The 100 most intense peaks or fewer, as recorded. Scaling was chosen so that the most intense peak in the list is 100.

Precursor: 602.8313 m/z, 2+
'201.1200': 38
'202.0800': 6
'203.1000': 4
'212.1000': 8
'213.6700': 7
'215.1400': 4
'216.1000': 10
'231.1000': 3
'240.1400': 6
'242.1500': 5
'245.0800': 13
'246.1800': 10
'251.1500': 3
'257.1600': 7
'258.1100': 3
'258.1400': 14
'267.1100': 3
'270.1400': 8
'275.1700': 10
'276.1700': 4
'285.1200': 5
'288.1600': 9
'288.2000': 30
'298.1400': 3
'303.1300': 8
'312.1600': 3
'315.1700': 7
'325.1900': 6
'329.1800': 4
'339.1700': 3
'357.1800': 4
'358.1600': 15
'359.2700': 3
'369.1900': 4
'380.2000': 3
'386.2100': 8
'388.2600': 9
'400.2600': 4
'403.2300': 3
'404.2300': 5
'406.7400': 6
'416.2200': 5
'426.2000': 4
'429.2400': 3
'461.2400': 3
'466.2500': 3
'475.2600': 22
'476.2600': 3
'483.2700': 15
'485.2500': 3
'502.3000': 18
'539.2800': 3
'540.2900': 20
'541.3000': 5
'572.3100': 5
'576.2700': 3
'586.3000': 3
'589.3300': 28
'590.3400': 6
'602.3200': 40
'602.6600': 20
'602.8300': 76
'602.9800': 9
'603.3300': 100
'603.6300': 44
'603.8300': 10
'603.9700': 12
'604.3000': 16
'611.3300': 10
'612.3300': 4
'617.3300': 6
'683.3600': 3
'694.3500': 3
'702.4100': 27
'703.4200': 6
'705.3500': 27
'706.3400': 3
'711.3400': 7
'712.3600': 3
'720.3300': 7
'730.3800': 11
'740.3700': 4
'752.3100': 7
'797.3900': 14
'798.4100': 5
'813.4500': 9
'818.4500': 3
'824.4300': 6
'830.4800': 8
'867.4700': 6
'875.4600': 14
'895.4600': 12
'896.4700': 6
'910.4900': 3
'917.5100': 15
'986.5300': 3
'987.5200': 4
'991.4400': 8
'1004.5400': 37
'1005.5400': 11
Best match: SLSSQLSNLQK
Confidence in the match: 99%
Mods: none
Calculated mass: 1203.6459 Da
Mass error: +1.8 ppm
Share of listed intensity explained: 45%
Cleavages seen: 8 of 10
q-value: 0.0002
Termini: one end was not made by the enzyme
Order not shown by the fragments: S1-L2, Q10-K11
Assigned peaks:
| m/z | ion |
|---|---|
| 201.1200 | b2 |
| 257.1600 | y2-H2O |
| 258.1400 | y2-NH3 |
| 270.1400 | b3-H2O |
| 275.1700 | y2 |
| 285.1200 | internal-SSQ-H2O |
| 288.1600 | b3 |
| 303.1300 | internal-SSQ |
| 315.1700 | internal-LSN |
| 329.1800 | internal-SQL |
| 357.1800 | b4-H2O |
| 388.2600 | y3 |
| 406.7400 | y7-H2O²⁺ |
| 502.3000 | y4 |
| 572.3100 | y5-NH3 |
| 589.3300 | y5 |
| 602.8300 | p²⁺ |
| 603.3300 | p²⁺ iso1 |
| 603.8300 | p²⁺ iso2 |
| 702.4100 | y6 |
| 813.4500 | y7-NH3 |
| 830.4800 | y7 |
| 917.5100 | y8 |
| 986.5300 | y9-H2O |
| 987.5200 | y9-NH3 |
| 1004.5400 | y9 |
| 1005.5400 | y9 iso1 |

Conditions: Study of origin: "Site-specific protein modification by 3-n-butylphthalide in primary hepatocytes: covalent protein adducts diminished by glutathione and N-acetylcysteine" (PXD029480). Species of origin: Rattus norvegicus. The study compares the hepatotoxicity of 3-n-butylphthalide and its major metabolites in primary human and rat hepatocytes, and maps covalent protein adducts formed by the reactive metabolite 3-OH-NBP. It also tests whether glutathione or N-acetylcysteine reduces these adducts. The single deposited run appears to be a control sample from rat hepatocytes. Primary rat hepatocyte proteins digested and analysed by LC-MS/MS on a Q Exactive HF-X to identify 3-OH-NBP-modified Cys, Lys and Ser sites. The digesting enzyme was trypsin. Mass spectrometer: Q Exactive HF-X.